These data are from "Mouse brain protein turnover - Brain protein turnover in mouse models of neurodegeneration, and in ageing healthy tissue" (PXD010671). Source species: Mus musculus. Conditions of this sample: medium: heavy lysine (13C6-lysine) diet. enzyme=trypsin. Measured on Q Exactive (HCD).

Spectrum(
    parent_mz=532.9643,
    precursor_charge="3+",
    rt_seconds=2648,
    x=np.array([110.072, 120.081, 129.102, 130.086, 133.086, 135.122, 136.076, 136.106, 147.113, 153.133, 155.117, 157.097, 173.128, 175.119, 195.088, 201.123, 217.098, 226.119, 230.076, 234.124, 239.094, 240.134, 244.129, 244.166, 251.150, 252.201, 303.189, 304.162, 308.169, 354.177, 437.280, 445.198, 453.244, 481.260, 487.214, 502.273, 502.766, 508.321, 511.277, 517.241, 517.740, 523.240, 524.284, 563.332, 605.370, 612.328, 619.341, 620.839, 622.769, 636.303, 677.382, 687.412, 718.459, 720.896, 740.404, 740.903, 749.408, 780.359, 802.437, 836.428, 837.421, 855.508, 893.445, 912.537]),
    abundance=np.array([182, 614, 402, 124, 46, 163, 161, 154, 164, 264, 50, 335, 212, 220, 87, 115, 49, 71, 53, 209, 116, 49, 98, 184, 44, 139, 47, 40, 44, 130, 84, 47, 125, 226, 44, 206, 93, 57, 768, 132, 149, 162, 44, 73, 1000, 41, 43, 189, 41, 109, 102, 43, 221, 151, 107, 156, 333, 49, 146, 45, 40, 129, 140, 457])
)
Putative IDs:
#1 VGSLDNVGHLPAGGAVK[Label:13C(6)] (very strong)
Modified residues: a heavy SILAC label on K17; Molecular formula: C63[13C]6H115N21O22; Matched intensity: 56%; Bond coverage: 13 of 16; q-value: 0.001; Taxon: Mus musculus
Labelled peaks: 110.07 imm. H | 129.10 a2 | 135.12 y1-H2O | 136.11 y1-NH3 | 153.13 y1 | 157.10 b2 | 173.13 int SL-CO | 195.09 int GH | 201.12 int SL | 226.12 b3-H2O | 230.08 int DN | 244.13 b3 | 251.15 int HL | 252.20 y2 | 303.19 y7(2+) | 308.17 int GHL | 354.18 int PAGGA | 437.28 y5 | 453.24 int PAGGAV | 508.32 y6 | 563.33 y12(2+) | 605.37 y7 | 612.33 y13-NH3(2+) | 620.84 y13(2+) | 677.38 y14(2+) | 718.46 y8 | 720.90 y15(2+) | 740.40 y16-H2O(2+) | 740.90 y16-H2O(2+) iso1 | 749.41 y16(2+) | 855.51 y9 | 912.54 y10